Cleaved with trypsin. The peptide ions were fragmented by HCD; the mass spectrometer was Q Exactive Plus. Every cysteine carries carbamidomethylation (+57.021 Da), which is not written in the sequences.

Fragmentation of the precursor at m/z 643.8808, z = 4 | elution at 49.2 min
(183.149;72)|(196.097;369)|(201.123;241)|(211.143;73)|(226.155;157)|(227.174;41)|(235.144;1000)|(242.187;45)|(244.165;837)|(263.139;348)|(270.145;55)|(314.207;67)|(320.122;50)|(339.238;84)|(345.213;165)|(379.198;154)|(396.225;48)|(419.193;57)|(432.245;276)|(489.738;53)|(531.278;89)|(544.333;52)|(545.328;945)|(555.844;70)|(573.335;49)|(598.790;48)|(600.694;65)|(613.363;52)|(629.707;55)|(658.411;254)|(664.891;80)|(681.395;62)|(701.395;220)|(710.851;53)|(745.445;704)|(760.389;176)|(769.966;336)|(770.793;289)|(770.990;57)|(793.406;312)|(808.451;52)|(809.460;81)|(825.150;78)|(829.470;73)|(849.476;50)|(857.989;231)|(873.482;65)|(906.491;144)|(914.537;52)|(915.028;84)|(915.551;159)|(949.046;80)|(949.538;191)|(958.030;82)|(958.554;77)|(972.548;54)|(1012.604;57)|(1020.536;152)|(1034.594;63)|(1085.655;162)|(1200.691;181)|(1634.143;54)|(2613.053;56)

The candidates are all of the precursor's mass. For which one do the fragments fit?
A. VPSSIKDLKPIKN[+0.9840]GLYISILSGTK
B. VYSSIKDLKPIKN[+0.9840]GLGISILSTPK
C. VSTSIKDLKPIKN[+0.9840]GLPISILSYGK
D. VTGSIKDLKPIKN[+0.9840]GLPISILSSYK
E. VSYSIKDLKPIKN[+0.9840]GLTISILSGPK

B, namely VYSSIKDLKPIKN[+0.9840]GLGISILSTPK. How many b and y ions match? 3 for A, 21 for B, 2 for C, 4 for D and 12 for E.

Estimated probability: 0.99
Annotated peaks:
ion	m/z
PI-CO internal	183.15
SI internal	201.12
PI internal	211.14
y2-H2O	226.16
IL internal	227.17
a2	235.14
IK internal	242.19
y2	244.17
b2	263.14
ISI internal	314.21
LKP internal	339.24
y3	345.21
b4-H2O	419.19
y4	432.25
y5	545.33
y6	658.41
y13 2+	664.89
y7	745.45
y15 2+	769.97
y22 3+	770.79
b7	793.41
b23 3+	809.46
y23 3+	825.15
b15 2+	829.47
b16-NH3 2+	849.48
b16 2+	857.99
b8	906.49
b17 2+	914.54
y9	915.55
b18-H2O 2+	949.05
b18-NH3 2+	949.54
b9	1034.59
y11	1085.66
y12	1200.69